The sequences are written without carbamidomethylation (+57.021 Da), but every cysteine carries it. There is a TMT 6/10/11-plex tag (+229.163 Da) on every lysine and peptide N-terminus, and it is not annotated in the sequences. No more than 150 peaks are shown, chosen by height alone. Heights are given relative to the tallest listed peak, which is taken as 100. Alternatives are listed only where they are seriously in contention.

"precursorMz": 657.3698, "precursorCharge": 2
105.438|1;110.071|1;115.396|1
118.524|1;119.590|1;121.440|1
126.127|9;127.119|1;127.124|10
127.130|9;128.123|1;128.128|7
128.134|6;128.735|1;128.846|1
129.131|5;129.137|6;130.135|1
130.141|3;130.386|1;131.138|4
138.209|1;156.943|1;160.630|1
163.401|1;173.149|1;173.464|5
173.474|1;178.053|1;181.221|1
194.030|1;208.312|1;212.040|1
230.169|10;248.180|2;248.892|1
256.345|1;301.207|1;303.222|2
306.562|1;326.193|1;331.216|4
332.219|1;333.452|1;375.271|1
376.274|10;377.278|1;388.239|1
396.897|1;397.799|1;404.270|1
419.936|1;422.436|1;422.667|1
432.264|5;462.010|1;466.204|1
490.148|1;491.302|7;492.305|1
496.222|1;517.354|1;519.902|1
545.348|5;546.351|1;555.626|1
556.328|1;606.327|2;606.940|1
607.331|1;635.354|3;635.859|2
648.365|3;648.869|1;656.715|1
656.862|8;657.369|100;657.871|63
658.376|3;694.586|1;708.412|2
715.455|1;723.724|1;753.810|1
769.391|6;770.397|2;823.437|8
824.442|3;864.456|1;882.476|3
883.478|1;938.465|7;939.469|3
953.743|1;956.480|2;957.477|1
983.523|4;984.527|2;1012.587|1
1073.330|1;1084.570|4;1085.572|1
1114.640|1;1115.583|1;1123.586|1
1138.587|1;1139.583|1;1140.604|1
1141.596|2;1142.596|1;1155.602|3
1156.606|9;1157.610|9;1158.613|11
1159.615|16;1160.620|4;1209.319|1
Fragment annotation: 657.369 [parent++]; 657.871 [parent++ M+1]; 230.169 [whole tag]; 127.124 [tag reporter]; 376.274 [y1+]; 127.130 [tag reporter]; 126.127 [tag reporter]; 823.437 [b5+]; 491.302 [y2+]; 128.128 [tag reporter]; 938.465 [b6+]; 128.134 [tag reporter]; 769.391 [y4+]; 129.137 [tag reporter]; 129.131 [tag reporter]; 432.264 [b2+]; 545.348 [b3+]; 331.216 [b1+]; 131.138 [tag reporter]; 983.523 [y6+]; 882.476 [y5+]; 130.141 [tag reporter]; 648.365 [parent-H2O++]; 824.442 [b5+ M+1]; 939.469 [b6+ M+1]; 658.376 [parent++ M+2]; 606.327 [y3+]; 708.412 [b4+]; 770.397 [y4+ M+1]; 984.527 [y6+ M+1]; 303.222 [a1+]; 517.354 [a3+]; 648.869 [parent-H2O++ M+1]; 377.278 [y1+ M+1]; 492.305 [y2+ M+1]; 883.478 [y5+ M+1]; 546.351 [b3+ M+1]; 332.219 [b1+ M+1]; 607.331 [y3+ M+1]; 130.135 [tag reporter]; 404.270 [a2+]; 128.123 [tag reporter]; 127.119 [tag reporter]
Rank 1: TTIYDDK (confidence 0.99)
Modifications: only the fixed ones
Share of listed intensity explained: 73%
Bonds covered: 6 of 6
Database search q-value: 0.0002
Protein match: Glutamate carboxypeptidase-like protein (CTHT_0040340, G0S9Y6)
Location: 379-385
Organism: Chaetomium thermophilum
Measured neutral mass: 1312.725 Da

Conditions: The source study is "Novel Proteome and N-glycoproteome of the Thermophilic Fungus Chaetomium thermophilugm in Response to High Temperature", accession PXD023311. The sample analysed here came from Thermochaetoides thermophila. Conditions of this sample: strain: CGMCC 3.17990; material: mycelium; medium: CCM medium; time: 3 days growth; temperature: 30, 50 and 55 °C mixed in one TMT set; fraction: 10. The proteins had been digested by trypsin. Fragmentation was carried out by HCD, with Q Exactive Plus as the instrument.